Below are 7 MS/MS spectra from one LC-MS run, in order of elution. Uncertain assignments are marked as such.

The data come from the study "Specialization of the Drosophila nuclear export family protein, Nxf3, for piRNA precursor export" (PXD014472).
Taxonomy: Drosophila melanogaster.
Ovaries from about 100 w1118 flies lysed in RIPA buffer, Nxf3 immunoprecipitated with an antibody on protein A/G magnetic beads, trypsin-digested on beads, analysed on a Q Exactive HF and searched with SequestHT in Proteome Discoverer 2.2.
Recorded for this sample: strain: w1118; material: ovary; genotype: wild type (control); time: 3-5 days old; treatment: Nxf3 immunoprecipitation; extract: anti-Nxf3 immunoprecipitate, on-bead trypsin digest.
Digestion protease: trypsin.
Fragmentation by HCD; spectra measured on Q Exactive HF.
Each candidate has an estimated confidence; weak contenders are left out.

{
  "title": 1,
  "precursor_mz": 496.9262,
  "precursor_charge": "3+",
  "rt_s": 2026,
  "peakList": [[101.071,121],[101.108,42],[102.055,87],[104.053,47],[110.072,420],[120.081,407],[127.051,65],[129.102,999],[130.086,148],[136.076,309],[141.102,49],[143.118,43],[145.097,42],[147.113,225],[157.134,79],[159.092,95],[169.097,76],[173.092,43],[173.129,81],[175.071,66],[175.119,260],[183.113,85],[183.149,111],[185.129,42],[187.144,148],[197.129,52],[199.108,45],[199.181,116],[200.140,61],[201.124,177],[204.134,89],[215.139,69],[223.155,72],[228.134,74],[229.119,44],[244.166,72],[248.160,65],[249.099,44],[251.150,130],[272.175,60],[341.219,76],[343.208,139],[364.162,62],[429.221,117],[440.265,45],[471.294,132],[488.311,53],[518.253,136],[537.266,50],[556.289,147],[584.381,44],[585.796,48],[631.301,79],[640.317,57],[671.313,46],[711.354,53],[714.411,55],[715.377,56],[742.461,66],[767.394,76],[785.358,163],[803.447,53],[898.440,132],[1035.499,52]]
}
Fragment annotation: 175.119 [y1], 556.289 [y4], 671.313 [y5], 785.358 [y6], 898.440 [y7], 1035.499 [y8], 518.253 [y8(2+)], 631.301 [y10(2+)], 101.108 [a1], 364.162 [internal PEH], 102.055 [imm. E], 110.072 [imm. H], 120.081 [imm. F], 136.076 [imm. Y]
Call: KVPEHLNDAYFR [99%]

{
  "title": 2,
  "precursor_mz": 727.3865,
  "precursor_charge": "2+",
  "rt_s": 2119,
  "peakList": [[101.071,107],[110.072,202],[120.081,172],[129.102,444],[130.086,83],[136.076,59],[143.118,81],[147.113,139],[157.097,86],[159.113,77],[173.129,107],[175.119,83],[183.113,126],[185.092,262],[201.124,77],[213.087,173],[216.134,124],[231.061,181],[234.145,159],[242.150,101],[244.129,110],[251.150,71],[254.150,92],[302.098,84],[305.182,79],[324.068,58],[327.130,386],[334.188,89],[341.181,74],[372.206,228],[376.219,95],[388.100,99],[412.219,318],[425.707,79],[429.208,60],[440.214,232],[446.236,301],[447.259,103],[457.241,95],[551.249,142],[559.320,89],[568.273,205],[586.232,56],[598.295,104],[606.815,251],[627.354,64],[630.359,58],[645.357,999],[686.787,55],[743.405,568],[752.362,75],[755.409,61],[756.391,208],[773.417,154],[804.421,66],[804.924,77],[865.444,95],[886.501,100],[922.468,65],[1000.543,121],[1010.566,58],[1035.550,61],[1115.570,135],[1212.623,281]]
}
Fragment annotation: 147.113 [y1], 234.145 [y2], 305.182 [y3], 376.219 [y4], 447.259 [y5], 645.357 [y7], 773.417 [y8], 886.501 [y9], 1000.543 [y10], 1115.570 [y11], 1212.623 [y12], 606.815 [y12(2+)], 242.150 [b3], 568.273 [b6], 129.102 [y1-H2O], 130.086 [y1-NH3], 216.134 [y2-H2O], 755.409 [y8-H2O], 756.391 [y8-NH3], 551.249 [b6-NH3], 101.071 [a2], 244.129 [internal TAA], 327.130 [internal PDN], 341.181 [internal PTAA], 412.219 [internal PTAAA], 440.214 [internal IPDN]
Call: GAIPDNLQPTAAASK [99%]

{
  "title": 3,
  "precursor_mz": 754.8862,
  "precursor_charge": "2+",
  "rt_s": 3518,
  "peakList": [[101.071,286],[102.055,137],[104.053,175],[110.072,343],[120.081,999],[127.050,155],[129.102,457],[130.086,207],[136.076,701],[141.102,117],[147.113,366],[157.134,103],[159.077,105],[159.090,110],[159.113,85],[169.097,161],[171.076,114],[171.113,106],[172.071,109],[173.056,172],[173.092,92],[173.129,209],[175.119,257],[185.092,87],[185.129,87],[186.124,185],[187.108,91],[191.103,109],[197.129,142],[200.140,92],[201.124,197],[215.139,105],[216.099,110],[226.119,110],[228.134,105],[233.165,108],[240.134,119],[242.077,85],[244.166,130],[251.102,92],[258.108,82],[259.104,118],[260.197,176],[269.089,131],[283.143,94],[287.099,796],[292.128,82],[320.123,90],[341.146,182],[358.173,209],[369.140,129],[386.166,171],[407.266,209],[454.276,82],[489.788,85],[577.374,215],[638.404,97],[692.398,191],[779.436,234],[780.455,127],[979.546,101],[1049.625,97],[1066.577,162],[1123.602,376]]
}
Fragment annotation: 147.113 [y1], 260.197 [y2], 407.266 [y3], 577.374 [y5], 692.398 [y6], 779.436 [y7], 979.546 [y9], 1066.577 [y10], 1123.602 [y11], 173.056 [b2], 287.099 [b3], 386.166 [b4], 129.102 [y1-H2O], 130.086 [y1-NH3], 269.089 [b3-H2O], 369.140 [b4-NH3], 259.104 [a3], 358.173 [a4], 171.113 [internal GI], 172.071 [internal GN], 173.129 [internal SL-CO], 201.124 [internal SL], 120.081 [imm. F]
Call: N[+0.9840]GNVGSSLSN[+0.9840]GIFLK [85%] or NGN[+0.9840]VGSSLSN[+0.9840]GIFLK [10%]
Too few site-determining ions to place the modification firmly.

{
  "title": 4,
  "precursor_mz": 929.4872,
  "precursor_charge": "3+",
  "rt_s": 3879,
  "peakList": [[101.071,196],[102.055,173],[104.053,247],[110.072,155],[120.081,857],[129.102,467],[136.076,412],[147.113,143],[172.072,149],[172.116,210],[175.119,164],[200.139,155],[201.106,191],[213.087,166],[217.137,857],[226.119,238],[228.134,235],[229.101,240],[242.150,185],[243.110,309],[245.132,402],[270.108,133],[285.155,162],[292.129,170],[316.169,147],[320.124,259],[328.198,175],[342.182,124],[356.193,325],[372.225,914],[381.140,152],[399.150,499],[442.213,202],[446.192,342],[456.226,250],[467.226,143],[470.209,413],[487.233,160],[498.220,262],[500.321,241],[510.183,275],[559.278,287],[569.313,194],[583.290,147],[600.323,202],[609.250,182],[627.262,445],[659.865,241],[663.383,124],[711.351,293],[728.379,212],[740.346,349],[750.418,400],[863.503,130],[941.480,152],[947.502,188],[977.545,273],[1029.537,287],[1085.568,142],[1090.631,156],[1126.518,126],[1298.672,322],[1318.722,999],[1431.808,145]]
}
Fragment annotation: 147.113 [y1], 372.225 [y3], 500.321 [y4], 663.383 [y5], 750.418 [y6], 863.503 [y7], 977.545 [y8], 1090.631 [y9], 1318.722 [y11], 659.865 [y11(2+)], 1431.808 [y12], 1029.537 [y18(2+)], 245.132 [b2], 316.169 [b3], 487.233 [b5], 600.323 [b6], 728.379 [b7], 1126.518 [b11], 129.102 [y1-H2O], 242.150 [y4-NH3(2+)], 470.209 [b5-NH3], 583.290 [b6-NH3], 711.351 [b7-NH3], 217.137 [a2], 172.072 [internal GN], 200.139 [internal NL-CO], 201.106 [internal PM-CO], 213.087 [internal PD], 226.119 [internal QP], 228.134 [internal NL], 229.101 [internal PM], 243.110 [internal AGN], 270.108 [internal PDG], 285.155 [internal GNL], 356.193 [internal NLQ], 399.150 [internal PDGE], 456.226 [internal PMLN], 498.220 [internal PDGEV], 569.313 [internal PMLNI], 627.262 [internal PDGEVE], 101.071 [imm. Q], 102.055 [imm. E], 104.053 [imm. M], 136.076 [imm. Y]
Call: MLAGNLQPDGEVELPMLNISYKPQK with an M+1 precursor [99%]

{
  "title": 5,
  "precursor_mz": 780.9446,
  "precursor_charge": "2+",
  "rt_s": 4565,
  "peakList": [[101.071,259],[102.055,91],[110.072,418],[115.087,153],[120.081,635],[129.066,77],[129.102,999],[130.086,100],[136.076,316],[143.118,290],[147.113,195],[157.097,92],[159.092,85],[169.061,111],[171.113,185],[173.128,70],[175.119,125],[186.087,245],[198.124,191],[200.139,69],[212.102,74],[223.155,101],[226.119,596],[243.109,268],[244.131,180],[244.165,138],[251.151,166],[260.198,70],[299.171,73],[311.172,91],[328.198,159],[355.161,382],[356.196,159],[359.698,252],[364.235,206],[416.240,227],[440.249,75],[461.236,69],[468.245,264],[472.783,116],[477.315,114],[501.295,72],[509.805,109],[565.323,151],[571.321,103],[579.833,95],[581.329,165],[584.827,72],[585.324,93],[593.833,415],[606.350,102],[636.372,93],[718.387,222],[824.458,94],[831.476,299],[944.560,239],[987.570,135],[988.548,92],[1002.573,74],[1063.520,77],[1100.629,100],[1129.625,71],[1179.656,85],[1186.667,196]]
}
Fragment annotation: 461.236 [y5], 824.458 [y8], 1179.656 [y11], 157.097 [b2], 987.570 [b9], 1100.629 [b10], 581.329 [y11-H2O(2+)], 129.102 [a2], 101.071 [imm. Q], 102.055 [imm. E], 110.072 [imm. H]
Call: GVPQEIIHLIGQGIS [30%]

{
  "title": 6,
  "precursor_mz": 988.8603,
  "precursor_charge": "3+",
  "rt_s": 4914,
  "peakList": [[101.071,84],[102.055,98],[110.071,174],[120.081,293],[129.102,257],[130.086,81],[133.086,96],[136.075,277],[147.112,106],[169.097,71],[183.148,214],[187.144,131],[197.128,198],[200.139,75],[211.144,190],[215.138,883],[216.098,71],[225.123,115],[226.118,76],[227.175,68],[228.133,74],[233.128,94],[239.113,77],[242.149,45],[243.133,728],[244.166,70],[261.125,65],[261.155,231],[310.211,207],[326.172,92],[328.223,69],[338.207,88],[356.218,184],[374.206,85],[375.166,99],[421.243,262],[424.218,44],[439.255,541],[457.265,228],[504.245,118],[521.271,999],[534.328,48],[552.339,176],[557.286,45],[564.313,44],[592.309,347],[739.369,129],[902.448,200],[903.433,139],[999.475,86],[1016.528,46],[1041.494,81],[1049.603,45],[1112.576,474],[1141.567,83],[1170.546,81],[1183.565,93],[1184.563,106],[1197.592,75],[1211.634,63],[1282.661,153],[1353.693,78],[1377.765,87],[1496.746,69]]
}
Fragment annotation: 147.112 [y1], 261.155 [y2], 424.218 [y3], 521.271 [y4], 592.309 [y5], 739.369 [y6], 902.448 [y7], 1112.576 [y9], 1211.634 [y10], 1282.661 [y11], 1353.693 [y12], 1197.592 [y21(2+)], 243.133 [b2], 356.218 [b3], 457.265 [b4], 129.102 [y1-H2O], 130.086 [y1-NH3], 504.245 [y4-NH3], 225.123 [b2-H2O], 338.207 [b3-H2O], 439.255 [b4-H2O], 552.339 [b5-H2O], 1141.567 [b10-NH3], 102.055 [a1], 215.138 [a2], 328.223 [a3], 169.097 [internal AP], 183.148 [internal PI-CO], 197.128 [internal VP], 211.144 [internal PI], 216.098 [internal QS], 227.175 [internal LI], 233.128 [internal PY-CO], 239.113 [internal TH], 242.149 [internal AAV], 261.125 [internal PY], 310.211 [internal VPI], 374.206 [internal PIY], 375.166 [internal PYN], 101.071 [imm. Q], 110.071 [imm. H], 120.081 [imm. F], 136.075 [imm. Y]
Call: ELITILEQSMLTHTAAVPIYFAPYNK with an M+1 precursor [98%]

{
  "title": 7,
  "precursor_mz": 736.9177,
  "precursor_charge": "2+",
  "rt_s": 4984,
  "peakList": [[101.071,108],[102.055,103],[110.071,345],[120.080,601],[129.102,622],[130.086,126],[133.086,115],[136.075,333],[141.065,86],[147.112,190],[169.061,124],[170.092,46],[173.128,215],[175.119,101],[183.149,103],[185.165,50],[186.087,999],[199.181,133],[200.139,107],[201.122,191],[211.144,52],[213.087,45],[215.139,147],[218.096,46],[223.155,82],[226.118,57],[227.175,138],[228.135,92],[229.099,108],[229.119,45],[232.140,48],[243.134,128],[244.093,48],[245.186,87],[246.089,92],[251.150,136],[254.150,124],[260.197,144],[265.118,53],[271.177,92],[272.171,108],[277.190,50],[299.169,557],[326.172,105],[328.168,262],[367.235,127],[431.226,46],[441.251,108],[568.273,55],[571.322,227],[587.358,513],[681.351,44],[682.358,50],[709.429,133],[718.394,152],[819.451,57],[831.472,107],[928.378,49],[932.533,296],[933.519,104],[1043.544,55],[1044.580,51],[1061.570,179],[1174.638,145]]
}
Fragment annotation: 147.112 [y1], 260.197 [y2], 587.358 [y5], 718.394 [y6], 831.472 [y7], 932.533 [y8], 1061.570 [y9], 1174.638 [y10], 186.087 [b2], 299.169 [b3], 129.102 [y1-H2O], 130.086 [y1-NH3], 1043.544 [y9-H2O], 169.061 [b2-NH3], 271.177 [a3], 328.168 [internal PMV], 441.251 [internal PMVL], 102.055 [imm. E]
Call: ANLLETLMPMVLK [99%]